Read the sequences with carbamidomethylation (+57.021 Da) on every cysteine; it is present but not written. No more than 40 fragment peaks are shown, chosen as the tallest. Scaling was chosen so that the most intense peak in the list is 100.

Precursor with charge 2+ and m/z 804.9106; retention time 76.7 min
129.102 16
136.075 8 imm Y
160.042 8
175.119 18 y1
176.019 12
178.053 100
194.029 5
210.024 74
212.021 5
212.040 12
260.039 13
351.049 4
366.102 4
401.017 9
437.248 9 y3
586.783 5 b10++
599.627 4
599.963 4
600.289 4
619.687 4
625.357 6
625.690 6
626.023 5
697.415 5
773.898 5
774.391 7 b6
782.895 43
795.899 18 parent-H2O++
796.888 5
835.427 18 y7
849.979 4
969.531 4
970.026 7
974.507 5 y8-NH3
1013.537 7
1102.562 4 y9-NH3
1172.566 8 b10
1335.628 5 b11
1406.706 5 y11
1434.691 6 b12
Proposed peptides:
  TTTWQRPTAEYVR [90%]
Modified residues: none
Calculated monoisotopic mass: 1607.8056 Da
Explained intensity: 23%
Bond coverage: 5 of 12
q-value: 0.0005
Neutral mass: 1607.807 Da

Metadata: Species listed for the study: Homo sapiens and Mus musculus. Digestion was done with trypsin. Data acquired on Q Exactive.